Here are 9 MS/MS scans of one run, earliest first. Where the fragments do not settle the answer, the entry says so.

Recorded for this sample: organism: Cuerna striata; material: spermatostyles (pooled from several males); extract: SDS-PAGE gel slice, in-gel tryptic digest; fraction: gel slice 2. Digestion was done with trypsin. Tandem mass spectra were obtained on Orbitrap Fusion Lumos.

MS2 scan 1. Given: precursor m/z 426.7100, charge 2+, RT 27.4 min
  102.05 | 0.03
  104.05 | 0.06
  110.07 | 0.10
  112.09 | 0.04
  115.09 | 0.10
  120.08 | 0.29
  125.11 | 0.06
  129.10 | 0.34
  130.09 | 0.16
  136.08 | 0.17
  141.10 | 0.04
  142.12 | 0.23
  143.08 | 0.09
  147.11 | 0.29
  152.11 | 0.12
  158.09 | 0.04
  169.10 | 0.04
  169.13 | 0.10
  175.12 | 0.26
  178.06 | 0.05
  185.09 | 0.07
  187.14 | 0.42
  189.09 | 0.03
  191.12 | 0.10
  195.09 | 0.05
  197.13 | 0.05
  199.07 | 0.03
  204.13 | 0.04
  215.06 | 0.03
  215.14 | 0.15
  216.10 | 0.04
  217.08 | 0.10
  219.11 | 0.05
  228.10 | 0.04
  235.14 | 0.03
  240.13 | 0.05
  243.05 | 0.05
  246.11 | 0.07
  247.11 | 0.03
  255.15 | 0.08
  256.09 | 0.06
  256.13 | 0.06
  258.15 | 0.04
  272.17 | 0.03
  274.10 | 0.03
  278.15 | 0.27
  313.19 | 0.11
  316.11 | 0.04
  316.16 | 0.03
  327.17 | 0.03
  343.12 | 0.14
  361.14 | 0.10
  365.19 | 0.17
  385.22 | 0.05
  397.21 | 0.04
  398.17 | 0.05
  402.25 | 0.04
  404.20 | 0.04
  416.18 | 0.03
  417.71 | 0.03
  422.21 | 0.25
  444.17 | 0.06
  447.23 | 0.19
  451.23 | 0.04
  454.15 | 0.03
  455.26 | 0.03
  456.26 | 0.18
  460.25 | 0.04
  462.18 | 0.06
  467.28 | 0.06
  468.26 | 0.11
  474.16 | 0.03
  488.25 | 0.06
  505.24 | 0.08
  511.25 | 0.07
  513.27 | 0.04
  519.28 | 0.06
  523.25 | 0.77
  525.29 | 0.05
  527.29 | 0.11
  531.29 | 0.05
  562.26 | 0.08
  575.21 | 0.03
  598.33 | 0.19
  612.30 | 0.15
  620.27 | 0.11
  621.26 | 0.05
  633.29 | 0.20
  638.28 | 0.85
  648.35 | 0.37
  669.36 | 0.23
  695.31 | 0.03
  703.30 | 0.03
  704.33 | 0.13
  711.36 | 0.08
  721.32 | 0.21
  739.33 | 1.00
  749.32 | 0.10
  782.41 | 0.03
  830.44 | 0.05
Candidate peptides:
* FAADTGNR as its M+1 isotope | leaning, 75%
* none of these | doubtful, 25%
Measured neutral mass: 851.405 Da (M+1 peak)
Explained peaks: 112.09 is imm(R-NH3), 120.08 is imm(F), 158.09 is y_1-NH3, 175.12 is y_1, 191.12 is a_2, 219.11 is b_2, 447.23 is y_4, 562.26 is y_5, 633.29 is y_6, 704.33 is y_7

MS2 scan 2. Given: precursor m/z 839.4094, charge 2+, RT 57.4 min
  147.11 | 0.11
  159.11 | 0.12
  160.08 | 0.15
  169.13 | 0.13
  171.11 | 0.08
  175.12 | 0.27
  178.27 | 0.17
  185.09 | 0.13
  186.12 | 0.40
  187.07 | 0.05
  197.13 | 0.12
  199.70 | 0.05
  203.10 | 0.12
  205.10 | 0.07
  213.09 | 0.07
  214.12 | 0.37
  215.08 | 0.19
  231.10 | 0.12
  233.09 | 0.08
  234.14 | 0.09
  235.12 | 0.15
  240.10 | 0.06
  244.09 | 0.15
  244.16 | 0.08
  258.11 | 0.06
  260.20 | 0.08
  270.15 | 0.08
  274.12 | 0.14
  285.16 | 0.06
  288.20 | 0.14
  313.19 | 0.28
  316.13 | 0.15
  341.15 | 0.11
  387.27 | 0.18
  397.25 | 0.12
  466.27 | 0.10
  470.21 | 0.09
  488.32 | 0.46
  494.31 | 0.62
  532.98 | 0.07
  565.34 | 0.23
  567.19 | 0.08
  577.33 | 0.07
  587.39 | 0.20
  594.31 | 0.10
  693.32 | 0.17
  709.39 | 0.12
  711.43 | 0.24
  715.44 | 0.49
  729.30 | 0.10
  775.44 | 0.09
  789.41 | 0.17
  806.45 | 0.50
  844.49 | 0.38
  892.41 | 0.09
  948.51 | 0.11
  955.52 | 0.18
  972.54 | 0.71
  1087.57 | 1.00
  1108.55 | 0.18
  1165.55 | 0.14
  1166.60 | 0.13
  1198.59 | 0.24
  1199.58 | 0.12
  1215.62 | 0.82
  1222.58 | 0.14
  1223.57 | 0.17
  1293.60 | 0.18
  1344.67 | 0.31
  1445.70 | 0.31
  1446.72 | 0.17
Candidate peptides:
* MTTEQDQEQVTVLR | confident, 99%
PTMs: none; Calculated monoisotopic mass: 1676.8039 Da; Measured neutral mass: 1676.804 Da
Explained peaks: 175.12 is y_1, 185.09 is int. TT-H2O, 203.10 is int. TT, 205.10 is a_2, 213.09 is int. TE-H2O, 215.08 is b_2-H2O, 231.10 is int. TE, 233.09 is b_2, 244.09 is int. QD, 288.20 is y_2, 316.13 is b_3-H2O, 387.27 is y_3, 488.32 is y_4, 587.39 is y_5, 715.44 is y_6, 844.49 is y_7, 955.52 is y_8-NH3, 972.54 is y_8, 1087.57 is y_9, 1198.59 is y_10-NH3, 1215.62 is y_10, 1344.67 is y_11

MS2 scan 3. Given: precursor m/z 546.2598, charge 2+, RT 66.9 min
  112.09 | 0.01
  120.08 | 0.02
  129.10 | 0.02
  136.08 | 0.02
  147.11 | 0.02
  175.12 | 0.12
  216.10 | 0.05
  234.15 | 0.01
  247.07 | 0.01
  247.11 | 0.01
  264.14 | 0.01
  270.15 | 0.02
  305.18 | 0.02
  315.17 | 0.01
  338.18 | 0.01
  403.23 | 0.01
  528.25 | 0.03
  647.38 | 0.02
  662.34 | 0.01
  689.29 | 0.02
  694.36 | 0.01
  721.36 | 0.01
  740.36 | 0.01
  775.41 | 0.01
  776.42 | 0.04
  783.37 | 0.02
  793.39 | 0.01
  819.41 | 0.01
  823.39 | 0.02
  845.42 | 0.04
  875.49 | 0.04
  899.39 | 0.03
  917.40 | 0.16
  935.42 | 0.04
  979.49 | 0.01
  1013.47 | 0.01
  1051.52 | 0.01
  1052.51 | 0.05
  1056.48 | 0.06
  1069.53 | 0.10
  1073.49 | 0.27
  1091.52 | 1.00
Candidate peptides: no reliable match
Measured neutral mass: 1090.505 Da

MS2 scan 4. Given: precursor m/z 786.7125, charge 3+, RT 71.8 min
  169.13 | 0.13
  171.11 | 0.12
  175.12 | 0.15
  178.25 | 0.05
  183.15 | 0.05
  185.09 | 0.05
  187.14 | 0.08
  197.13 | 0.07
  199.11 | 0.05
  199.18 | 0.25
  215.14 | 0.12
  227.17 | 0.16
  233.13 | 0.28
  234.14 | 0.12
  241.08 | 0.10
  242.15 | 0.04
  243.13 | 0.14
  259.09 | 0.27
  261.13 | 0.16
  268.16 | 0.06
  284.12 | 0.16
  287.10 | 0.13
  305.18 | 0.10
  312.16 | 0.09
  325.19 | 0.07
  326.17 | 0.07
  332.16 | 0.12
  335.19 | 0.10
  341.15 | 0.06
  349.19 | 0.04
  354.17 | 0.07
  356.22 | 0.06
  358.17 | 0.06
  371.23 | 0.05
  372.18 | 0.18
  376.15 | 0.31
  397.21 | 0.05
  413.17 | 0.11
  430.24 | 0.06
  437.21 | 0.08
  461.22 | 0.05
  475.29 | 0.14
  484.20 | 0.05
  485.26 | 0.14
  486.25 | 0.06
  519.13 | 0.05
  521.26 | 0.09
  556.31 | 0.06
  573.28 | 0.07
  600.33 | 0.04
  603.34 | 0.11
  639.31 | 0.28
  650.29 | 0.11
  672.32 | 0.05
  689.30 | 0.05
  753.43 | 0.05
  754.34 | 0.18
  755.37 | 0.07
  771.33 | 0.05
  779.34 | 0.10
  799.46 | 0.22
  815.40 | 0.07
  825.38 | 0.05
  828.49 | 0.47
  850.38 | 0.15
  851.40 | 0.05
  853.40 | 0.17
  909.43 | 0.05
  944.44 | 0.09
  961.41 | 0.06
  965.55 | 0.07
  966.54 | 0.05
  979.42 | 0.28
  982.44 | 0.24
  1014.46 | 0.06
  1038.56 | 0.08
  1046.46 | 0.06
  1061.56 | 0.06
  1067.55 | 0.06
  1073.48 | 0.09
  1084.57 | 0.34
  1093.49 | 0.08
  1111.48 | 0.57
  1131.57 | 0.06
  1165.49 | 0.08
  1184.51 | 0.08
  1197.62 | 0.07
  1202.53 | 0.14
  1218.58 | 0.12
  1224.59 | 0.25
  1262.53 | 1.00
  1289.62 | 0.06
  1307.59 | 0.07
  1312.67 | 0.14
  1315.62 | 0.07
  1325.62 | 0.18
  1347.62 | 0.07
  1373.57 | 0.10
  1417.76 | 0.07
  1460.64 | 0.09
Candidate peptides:
* ILEELATQPTPE[Carbamidomethyl]EAEEGETSK | leaning, 75%
* none of these | doubtful, 25%
Measured neutral mass: 2357.116 Da
Explained peaks: 199.18 is a_2, 227.17 is b_2, 234.14 is y_2, 335.19 is y_3, 356.22 is b_3, 372.18 is int. LEE, 413.17 is int. PE[Carbamidomethyl]E, 484.20 is int. PE[Carbamidomethyl]EA, 485.26 is b_4, 521.26 is y_5, 650.29 is y_6, 779.34 is y_7, 850.38 is y_8, 961.41 is y_9-H2O, 979.42 is y_9, 1165.49 is y_10, 1262.53 is y_11, 1460.64 is y_13

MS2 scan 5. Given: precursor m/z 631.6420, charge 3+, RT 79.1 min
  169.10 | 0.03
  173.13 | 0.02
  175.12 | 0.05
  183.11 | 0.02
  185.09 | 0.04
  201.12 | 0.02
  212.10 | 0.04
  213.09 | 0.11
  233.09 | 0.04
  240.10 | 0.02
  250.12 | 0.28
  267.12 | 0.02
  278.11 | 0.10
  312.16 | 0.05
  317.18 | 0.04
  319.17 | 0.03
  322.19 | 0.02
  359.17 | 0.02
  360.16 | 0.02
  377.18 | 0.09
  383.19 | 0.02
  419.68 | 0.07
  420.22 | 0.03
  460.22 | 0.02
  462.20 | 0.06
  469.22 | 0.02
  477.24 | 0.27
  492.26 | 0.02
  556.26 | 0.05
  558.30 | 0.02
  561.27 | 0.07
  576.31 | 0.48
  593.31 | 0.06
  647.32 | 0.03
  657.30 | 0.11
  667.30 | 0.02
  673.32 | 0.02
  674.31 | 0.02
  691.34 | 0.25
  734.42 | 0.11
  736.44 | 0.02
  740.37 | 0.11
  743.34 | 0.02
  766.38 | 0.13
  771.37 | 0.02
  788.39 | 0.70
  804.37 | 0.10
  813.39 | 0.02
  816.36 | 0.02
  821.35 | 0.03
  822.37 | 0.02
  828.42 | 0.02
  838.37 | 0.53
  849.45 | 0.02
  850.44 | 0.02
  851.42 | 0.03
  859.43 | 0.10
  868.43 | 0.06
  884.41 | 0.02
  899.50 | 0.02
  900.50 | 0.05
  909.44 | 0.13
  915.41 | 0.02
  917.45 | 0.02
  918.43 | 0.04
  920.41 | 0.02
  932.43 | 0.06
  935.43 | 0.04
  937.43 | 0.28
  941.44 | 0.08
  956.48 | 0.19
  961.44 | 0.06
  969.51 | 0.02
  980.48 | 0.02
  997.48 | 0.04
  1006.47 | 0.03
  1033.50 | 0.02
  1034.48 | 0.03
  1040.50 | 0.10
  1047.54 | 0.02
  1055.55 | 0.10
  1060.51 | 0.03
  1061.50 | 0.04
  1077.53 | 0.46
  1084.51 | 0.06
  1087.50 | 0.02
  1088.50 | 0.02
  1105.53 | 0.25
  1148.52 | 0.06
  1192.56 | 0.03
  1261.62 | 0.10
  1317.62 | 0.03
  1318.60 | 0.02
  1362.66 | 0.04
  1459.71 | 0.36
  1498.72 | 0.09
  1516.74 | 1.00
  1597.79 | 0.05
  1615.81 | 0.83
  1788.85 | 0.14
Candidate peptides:
* NYVGPGIDVPAPDVGTSGR and a sodium ion in place of a proton (+21.982 Da), position not fixed by the fragments | fairly confident, 90%
Measured neutral mass: 1891.904 Da
Explained peaks: 169.10 is int. PA, 175.12 is y_1, 185.09 is int. PD-CO, 212.10 is int. GPG, 213.09 is int. PD, 250.12 is a_2, 278.11 is b_2, 312.16 is int. PDV, 319.17 is y_3, 359.17 is b_3-H2O, 360.16 is b_3-NH3, 377.18 is b_3, 383.19 is int. APDV, 420.22 is y_4, 460.22 is y_5-NH3, 477.24 is y_5, 558.30 is y_6-H2O, 576.31 is y_6, 673.32 is y_7-H2O, 674.31 is y_7-NH3, 691.34 is y_7, 771.37 is y_8-NH3, 788.39 is y_8, 821.35 is b_8-NH3, 838.37 is b_8, 859.43 is y_9, 909.44 is a_9, 920.41 is b_9-NH3, 937.43 is b_9, 956.48 is y_10, 1034.48 is b_10, 1055.55 is y_11, 1077.53 is a_11, 1088.50 is b_11-NH3, 1105.53 is b_11, 1192.56 is y_12, 1317.62 is b_13, 1362.66 is y_14, 1459.71 is y_15, 1498.72 is y_16-H2O, 1516.74 is y_16, 1597.79 is y_17-H2O, 1615.81 is y_17

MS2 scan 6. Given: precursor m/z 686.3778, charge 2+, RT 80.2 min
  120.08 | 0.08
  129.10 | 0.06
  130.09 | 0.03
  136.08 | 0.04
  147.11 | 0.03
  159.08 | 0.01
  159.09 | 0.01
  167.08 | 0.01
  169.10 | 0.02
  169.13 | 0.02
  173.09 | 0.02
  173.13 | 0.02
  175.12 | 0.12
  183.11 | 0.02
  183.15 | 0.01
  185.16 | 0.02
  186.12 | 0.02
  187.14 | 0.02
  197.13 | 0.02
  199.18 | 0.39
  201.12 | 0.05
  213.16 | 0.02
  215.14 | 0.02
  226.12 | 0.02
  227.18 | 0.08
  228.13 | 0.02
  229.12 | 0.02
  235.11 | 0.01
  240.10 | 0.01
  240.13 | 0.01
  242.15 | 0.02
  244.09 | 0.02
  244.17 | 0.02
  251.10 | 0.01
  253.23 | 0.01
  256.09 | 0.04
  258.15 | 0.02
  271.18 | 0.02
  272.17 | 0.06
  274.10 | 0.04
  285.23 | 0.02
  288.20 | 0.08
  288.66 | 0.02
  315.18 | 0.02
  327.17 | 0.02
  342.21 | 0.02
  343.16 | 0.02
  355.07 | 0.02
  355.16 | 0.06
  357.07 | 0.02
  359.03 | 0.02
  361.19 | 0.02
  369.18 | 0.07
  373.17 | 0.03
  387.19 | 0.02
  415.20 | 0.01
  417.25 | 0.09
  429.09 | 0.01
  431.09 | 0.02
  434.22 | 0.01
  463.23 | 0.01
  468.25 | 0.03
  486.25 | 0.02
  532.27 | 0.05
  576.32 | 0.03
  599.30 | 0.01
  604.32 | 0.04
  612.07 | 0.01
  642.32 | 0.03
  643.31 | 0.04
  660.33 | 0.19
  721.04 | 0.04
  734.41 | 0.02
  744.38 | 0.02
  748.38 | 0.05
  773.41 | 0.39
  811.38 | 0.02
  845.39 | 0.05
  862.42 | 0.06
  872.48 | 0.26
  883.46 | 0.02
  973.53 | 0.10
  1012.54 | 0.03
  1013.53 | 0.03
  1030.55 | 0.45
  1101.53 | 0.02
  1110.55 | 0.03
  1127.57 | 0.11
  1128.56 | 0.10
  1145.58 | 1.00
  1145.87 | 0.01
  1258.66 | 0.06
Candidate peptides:
* LIDGTVIQDELR | leaning, 70%
* LLDGTVIQDELR | doubtful, 25%
Measured neutral mass: 1370.741 Da
Explained peaks (top candidate): 159.08 is int. GT, 173.13 is int. TV-CO, 175.12 is y_1, 183.11 is int. TV-H2O, 185.16 is int. VI-CO, 199.18 is a_2, 201.12 is int. TV, 213.16 is int. VI, 227.18 is b_2, 229.12 is int. ID, 240.13 is int. GTV-H2O, 242.15 is int. IQ, 244.09 is int. QD, 256.09 is int. DGT-H2O, 258.15 is int. GTV, 271.18 is y_2-NH3, 274.10 is int. DGT, 288.20 is y_2, 342.21 is b_3, 373.17 is int. DGTV, 387.19 is int. IDGT, 417.25 is y_3, 532.27 is y_4, 642.32 is y_5-H2O, 643.31 is y_5-NH3, 660.33 is y_5, 773.41 is y_6, 872.48 is y_7, 973.53 is y_8, 1012.54 is y_9-H2O, 1013.53 is y_9-NH3, 1030.55 is y_9, 1127.57 is y_10-H2O, 1128.56 is y_10-NH3, 1145.58 is y_10, 1258.66 is y_11

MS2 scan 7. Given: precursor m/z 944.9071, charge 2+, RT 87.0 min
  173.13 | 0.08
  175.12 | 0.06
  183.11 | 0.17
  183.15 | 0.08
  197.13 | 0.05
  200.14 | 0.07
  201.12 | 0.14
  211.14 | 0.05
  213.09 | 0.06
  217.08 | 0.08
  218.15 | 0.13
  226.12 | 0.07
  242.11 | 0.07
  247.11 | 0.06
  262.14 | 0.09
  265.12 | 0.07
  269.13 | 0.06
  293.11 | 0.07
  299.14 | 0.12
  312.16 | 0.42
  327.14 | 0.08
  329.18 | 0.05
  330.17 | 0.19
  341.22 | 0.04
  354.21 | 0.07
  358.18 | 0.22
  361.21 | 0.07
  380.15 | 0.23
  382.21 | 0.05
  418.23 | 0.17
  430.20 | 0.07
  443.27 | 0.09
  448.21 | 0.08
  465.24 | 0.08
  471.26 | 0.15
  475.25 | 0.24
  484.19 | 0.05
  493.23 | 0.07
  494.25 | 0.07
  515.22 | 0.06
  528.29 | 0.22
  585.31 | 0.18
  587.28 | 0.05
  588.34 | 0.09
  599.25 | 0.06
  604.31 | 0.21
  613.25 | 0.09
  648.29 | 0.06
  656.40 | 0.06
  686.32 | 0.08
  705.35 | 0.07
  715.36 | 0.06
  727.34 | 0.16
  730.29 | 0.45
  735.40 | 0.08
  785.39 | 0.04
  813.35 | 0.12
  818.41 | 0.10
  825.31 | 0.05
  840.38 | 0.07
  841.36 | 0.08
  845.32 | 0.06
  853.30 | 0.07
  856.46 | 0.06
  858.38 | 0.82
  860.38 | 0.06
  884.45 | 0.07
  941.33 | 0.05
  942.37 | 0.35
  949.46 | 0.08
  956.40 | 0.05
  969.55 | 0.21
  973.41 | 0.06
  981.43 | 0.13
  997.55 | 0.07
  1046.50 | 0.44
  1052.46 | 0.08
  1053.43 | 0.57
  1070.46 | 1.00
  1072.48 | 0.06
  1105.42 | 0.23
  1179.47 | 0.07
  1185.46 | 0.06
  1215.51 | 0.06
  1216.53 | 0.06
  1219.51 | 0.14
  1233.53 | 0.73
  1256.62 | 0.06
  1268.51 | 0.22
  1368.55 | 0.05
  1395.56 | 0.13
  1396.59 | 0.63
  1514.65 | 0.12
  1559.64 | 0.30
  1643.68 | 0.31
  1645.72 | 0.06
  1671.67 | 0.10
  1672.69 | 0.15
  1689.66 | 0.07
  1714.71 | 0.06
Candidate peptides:
* LSEYYYPDMPNFEAK and a sodium ion in place of a proton (+21.982 Da), position not fixed by the fragments | fairly confident, 90%
Measured neutral mass: 1887.800 Da
Explained peaks: 173.13 is a_2, 183.11 is b_2-H2O, 200.14 is y_2-H2O, 201.12 is b_2, 218.15 is y_2, 312.16 is b_3-H2O, 329.18 is y_3-H2O, 330.17 is b_3, 380.15 is int. SEY, 465.24 is a_4, 493.23 is b_4, 494.25 is y_4, 705.35 is y_6, 973.41 is y_8, 1052.46 is y_9-H2O, 1053.43 is b_8, 1070.46 is y_9, 1215.51 is y_10-H2O, 1233.53 is y_10, 1395.56 is b_11, 1396.59 is y_11, 1559.64 is y_12, 1643.68 is a_13, 1671.67 is b_13

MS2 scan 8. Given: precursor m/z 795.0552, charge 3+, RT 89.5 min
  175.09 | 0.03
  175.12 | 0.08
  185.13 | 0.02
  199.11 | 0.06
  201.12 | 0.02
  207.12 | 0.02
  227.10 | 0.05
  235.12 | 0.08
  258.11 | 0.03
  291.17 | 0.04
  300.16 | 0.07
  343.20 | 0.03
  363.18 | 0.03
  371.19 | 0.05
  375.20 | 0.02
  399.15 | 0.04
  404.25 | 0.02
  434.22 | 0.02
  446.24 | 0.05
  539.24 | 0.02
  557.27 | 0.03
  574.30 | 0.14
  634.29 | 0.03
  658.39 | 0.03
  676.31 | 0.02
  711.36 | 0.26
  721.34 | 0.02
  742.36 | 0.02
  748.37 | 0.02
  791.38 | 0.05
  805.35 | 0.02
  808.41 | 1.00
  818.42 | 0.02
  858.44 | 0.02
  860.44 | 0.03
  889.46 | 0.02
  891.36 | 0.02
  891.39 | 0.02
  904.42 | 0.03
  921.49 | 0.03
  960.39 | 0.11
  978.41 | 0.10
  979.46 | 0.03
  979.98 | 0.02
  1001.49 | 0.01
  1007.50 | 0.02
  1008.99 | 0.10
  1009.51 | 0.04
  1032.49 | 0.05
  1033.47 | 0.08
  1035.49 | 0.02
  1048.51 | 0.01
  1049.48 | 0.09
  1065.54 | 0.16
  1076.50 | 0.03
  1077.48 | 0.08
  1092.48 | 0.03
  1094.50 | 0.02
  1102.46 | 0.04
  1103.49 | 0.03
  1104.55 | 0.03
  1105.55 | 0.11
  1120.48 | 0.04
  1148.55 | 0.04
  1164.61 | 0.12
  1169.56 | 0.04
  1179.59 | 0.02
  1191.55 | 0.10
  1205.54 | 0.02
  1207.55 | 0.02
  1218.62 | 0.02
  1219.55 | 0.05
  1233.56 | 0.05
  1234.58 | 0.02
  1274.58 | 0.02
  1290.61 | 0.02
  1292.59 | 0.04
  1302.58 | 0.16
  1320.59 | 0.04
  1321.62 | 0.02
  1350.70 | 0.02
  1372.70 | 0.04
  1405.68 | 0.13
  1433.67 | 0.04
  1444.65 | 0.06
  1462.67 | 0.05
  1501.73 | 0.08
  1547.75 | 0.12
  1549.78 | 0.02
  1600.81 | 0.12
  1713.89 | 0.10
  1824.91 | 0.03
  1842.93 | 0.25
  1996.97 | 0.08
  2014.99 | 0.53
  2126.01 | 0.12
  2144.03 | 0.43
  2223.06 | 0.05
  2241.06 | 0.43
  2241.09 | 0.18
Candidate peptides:
* AAPEGDELVESVVGSIPHQAAER + a sodium ion in place of a proton (+21.982 Da) (site open) | fairly confident, 90%
Measured neutral mass: 2382.144 Da
Explained peaks: 175.12 is y_1, 199.11 is int. PE-CO, 201.12 is int. SI, 207.12 is int. PH-CO, 227.10 is int. PE, 235.12 is int. PH, 343.20 is int. SVVG, 363.18 is int. PHQ, 375.20 is y_3, 399.15 is int. PEGD, 434.22 is int. PHQA, 446.24 is y_4, 557.27 is y_5-NH3, 574.30 is y_5, 634.29 is int. PHQAAE, 711.36 is y_6, 742.36 is y_14-H2O²⁺, 791.38 is y_7-NH3, 808.41 is y_7, 921.49 is y_8, 1048.51 is y_10-NH3, 1065.54 is y_10, 1092.48 is a_11, 1102.46 is b_11-H2O, 1120.48 is b_11, 1164.61 is y_11, 1191.55 is a_12, 1219.55 is b_12, 1350.70 is y_13, 1444.65 is b_15-H2O, 1462.67 is b_15, 1501.73 is y_14, 1600.81 is y_15, 1713.89 is y_16, 1824.91 is y_17-H2O, 1842.93 is y_17, 1996.97 is y_19-H2O, 2014.99 is y_19, 2126.01 is y_20-H2O, 2144.03 is y_20, 2223.06 is y_21-H2O, 2241.09 is y_21

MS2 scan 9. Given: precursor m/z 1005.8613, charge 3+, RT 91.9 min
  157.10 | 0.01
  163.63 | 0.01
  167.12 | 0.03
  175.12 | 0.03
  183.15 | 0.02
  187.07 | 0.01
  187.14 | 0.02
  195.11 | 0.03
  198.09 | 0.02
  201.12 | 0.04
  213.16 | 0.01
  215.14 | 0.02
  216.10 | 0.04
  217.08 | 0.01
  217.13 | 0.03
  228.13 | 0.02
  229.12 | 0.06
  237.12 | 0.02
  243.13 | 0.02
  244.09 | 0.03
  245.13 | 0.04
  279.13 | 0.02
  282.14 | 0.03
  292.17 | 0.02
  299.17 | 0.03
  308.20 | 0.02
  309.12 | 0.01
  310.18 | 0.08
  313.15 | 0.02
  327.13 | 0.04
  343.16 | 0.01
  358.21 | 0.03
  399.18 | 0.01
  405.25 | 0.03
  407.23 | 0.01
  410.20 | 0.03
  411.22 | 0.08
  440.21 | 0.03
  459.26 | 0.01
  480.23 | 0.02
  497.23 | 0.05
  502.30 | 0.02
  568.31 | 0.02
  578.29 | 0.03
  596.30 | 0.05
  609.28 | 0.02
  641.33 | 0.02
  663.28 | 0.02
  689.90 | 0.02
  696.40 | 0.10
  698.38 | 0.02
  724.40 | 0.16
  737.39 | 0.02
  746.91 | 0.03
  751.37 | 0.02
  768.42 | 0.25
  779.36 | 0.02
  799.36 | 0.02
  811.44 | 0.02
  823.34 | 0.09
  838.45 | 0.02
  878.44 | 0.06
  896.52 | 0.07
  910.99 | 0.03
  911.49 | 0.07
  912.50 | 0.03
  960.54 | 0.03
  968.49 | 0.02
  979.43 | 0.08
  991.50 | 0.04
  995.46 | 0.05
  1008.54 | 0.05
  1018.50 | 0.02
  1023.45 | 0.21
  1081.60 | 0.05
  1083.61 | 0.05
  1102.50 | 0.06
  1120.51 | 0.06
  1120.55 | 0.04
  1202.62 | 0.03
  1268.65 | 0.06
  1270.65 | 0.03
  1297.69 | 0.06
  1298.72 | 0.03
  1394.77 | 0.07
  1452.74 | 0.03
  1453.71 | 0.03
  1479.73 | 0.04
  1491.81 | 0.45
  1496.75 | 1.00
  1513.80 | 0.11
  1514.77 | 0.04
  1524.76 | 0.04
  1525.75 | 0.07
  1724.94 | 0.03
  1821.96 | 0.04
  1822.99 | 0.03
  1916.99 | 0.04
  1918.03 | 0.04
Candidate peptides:
* VENTLEDVTPPPPLPPSQSVKPFLTYK plus a sodium ion in place of a proton (+21.982 Da), site not determined | tentative, 40%
* none of these | tentative, 60%
Measured neutral mass: 3014.562 Da
Explained peaks: 201.12 is a_2, 229.12 is b_2, 282.14 is int. PPS, 292.17 is y_2-H2O, 308.20 is int. PPL, 310.18 is y_2, 313.15 is int. PSQ, 343.16 is b_3, 358.21 is int. PFL, 405.25 is int. PPPL, 410.20 is int. PPSQ, 411.22 is y_3, 459.26 is int. PFLT, 497.23 is int. PPSQS, 502.30 is int. PPPPL, 596.30 is int. PPSQSV, 768.42 is y_6, 823.34 is b_7, 896.52 is y_7, 995.46 is a_9, 1023.45 is b_9, 1102.50 is b_10-H2O, 1120.51 is b_10, 1394.77 is y_12, 1491.81 is y_13, 1496.75 is a_14, 1524.76 is b_14